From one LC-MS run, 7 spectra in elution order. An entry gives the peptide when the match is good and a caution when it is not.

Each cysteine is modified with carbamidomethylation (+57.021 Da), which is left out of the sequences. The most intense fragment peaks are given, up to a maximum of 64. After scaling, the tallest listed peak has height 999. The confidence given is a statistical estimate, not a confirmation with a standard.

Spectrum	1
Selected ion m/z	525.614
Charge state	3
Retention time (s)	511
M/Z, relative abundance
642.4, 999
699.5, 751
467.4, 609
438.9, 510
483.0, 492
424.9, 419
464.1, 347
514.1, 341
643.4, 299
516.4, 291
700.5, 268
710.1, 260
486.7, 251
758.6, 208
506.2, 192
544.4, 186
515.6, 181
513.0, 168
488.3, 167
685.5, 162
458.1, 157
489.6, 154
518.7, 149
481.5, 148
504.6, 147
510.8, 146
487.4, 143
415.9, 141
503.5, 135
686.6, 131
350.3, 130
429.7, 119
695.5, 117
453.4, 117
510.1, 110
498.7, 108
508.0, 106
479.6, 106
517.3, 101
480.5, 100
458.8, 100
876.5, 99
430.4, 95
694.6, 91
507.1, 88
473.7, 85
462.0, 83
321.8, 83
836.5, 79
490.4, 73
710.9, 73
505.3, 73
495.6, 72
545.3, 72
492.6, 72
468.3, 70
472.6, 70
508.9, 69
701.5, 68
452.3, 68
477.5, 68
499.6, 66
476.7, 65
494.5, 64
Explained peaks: none made
Best hit: none found
Measured neutral mass: 1573.820 Da

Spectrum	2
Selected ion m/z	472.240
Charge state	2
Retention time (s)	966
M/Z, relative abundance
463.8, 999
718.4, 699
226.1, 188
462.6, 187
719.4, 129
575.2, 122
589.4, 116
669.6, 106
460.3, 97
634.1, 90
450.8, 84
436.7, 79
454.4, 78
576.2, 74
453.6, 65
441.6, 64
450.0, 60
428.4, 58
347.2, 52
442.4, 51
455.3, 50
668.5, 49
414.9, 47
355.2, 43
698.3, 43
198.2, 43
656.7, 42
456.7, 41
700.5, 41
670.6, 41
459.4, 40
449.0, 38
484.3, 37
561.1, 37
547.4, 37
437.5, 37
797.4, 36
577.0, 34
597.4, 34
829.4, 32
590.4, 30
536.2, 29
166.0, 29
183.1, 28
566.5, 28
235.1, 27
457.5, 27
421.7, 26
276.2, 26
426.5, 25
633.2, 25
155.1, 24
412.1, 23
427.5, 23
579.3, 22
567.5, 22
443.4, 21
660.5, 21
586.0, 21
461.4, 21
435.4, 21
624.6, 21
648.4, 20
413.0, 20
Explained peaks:
ion	m/z
a2	198.2
b2	226.1
y2	276.2
y3	347.2
b3	355.2
y4	460.3
y4 isotope	461.4
b4	484.3
b5-H2O	579.3
y5	589.4
y5 isotope	590.4
b5	597.4
b6	668.5
y6-H2O	700.5
y6	718.4
y6 isotope	719.4
b7	797.4
y7-NH3	829.4
Best hit: (+26.02)-AQEELAEK
Estimated confidence: medium
Alternatives: none found
Measured neutral mass: 942.465 Da

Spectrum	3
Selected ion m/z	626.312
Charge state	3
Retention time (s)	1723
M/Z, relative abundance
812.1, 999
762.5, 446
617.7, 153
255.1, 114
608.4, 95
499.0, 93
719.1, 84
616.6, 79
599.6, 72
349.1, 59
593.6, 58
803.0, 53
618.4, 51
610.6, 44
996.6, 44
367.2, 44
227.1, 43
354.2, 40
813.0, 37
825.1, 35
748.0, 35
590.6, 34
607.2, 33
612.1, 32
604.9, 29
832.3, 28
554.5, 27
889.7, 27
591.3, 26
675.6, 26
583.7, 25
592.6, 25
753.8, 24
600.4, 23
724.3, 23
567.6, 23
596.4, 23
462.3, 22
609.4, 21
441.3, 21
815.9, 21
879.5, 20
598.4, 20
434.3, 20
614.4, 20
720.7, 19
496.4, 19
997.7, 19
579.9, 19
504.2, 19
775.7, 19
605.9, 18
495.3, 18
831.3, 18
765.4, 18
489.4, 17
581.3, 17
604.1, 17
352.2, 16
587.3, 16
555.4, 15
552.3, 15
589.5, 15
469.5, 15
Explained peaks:
ion	m/z
a2	227.1
b2	255.1
b3	354.2
y8²⁺	499.0
y10²⁺	617.7
y11²⁺	675.6
y12²⁺	719.1
y13²⁺	762.5
y14²⁺	812.1
y8	996.6
y8 isotope	997.7
Best hit: (+26.02)-VEVSSDTHPFYTGRQK
Estimated confidence: medium
Alternatives: none found
Measured neutral mass: 1875.914 Da

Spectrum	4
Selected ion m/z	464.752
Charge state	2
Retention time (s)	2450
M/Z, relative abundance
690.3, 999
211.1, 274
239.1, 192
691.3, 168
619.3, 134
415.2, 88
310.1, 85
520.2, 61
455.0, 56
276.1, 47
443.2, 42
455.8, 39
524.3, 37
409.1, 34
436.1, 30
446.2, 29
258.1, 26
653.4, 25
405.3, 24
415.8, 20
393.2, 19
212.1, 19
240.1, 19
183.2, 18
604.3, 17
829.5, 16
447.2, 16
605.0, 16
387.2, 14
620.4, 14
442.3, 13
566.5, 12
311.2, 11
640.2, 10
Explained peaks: none made
Best hit: unassigned
Measured neutral mass: 927.489 Da

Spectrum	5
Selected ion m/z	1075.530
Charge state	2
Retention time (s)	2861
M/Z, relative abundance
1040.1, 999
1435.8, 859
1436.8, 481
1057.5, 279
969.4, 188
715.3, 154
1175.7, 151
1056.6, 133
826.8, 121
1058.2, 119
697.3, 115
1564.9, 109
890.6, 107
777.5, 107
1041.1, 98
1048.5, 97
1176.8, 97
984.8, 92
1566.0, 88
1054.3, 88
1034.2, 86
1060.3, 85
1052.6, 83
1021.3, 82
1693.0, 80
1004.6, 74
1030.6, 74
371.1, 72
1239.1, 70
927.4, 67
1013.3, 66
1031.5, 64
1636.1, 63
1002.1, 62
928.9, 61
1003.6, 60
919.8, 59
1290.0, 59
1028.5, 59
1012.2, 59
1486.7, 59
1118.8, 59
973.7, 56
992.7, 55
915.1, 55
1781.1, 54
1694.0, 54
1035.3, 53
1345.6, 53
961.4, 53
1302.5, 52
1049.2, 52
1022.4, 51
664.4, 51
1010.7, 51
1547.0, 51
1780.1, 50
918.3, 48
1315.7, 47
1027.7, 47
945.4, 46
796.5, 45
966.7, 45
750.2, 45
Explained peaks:
ion	m/z
b4	371.1
y6	664.4
b8-H2O	697.3
b8	715.3
y7	777.5
y8	890.6
y9	1003.6
y10	1118.8
y11	1175.7
y11 isotope	1176.8
y13	1435.8
y13 isotope	1436.8
b15	1486.7
y14	1564.9
y14 isotope	1566.0
y16	1693.0
y16 isotope	1694.0
y17	1780.1
y17 isotope	1781.1
Best hit: PSADSGAEPYGDLIIETSSLK
Estimated confidence: high
Alternatives: none found
Monoisotopic mass: 2149.0427 Da
Explained intensity: 40%
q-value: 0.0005
Measured neutral mass: 2149.045 Da

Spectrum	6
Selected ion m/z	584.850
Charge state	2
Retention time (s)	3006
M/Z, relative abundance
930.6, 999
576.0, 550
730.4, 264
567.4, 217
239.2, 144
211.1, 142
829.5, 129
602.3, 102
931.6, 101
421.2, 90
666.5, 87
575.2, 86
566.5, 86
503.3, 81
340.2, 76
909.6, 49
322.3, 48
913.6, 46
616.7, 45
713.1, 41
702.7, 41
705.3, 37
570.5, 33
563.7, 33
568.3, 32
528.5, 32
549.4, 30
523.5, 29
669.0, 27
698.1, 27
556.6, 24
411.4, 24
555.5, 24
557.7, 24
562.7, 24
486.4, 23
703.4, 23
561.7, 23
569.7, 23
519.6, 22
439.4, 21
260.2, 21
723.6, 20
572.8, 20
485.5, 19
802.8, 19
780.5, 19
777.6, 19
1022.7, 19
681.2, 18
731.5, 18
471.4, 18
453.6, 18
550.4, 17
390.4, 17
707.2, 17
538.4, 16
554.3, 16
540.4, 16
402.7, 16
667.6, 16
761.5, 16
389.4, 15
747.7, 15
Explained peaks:
ion	m/z
a2	211.1
b2	239.2
y2	260.2
b3-H2O	322.3
b3	340.2
a4	411.4
b4-H2O	421.2
b4	439.4
y4	503.3
b5-H2O	549.4
b5	567.4
b5 isotope	568.3
precursor-H2O²⁺	576.0
y5	602.3
b6	666.5
b6 isotope	667.6
y6	730.4
y6 isotope	731.5
b7	780.5
y7	829.5
b8	909.6
y8-NH3	913.6
y8	930.6
y8 isotope	931.6
b9	1022.7
Best hit: (+26.02)-LVTVQVNELK
Estimated confidence: medium
Alternatives: none found
Measured neutral mass: 1167.685 Da

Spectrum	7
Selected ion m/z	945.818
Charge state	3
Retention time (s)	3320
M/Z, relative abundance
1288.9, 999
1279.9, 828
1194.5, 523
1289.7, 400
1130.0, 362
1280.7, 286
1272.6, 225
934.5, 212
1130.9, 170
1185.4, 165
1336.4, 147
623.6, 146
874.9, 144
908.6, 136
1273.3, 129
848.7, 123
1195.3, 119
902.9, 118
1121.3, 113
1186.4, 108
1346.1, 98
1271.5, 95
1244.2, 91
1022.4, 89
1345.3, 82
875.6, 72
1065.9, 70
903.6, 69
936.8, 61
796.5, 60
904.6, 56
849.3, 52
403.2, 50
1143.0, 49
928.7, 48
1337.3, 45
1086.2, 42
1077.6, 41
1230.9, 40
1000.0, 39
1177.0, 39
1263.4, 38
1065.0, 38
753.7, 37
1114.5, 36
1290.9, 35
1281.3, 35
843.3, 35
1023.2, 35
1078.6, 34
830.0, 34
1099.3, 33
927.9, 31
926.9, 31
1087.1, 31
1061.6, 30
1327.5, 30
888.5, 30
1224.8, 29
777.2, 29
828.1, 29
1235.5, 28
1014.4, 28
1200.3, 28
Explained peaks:
ion	m/z
y10²⁺	623.6
y15²⁺	908.6
y17²⁺	1022.4
y19-H2O²⁺	1121.3
y19²⁺	1130.0
y20²⁺	1194.5
y21²⁺	1244.2
y22²⁺	1272.6
b22-H2O²⁺	1279.9
b22²⁺	1288.9
b23-H2O²⁺	1336.4
b23²⁺ or y23-H2O²⁺	1345.3
Best hit: QYGVESQEVLNQ(+0.98)VDRLNRMISDLK
Estimated confidence: very low
Alternatives: QYGVESQEVLNQVDRLN(+0.98)RMISDLK - very low; QYGVESQEVLN(+0.98)QVDRLNRMISDLK - very low
Measured neutral mass: 2834.432 Da

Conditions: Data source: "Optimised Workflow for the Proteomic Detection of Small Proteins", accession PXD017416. Sample source (organism): Bacillus subtilis subsp. subtilis str. 168. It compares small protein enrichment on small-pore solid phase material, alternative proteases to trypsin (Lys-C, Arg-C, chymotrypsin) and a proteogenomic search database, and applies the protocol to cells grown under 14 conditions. Experimental condition: strain: 168 trp+; material: cells (intracellular proteins); extract: Lys-C digest; method: LTQ Orbitrap Elite, CID. Digested with trypsin. The spectra were recorded with CID fragmentation. Expect fragment mass errors of up to 0.5 m/z.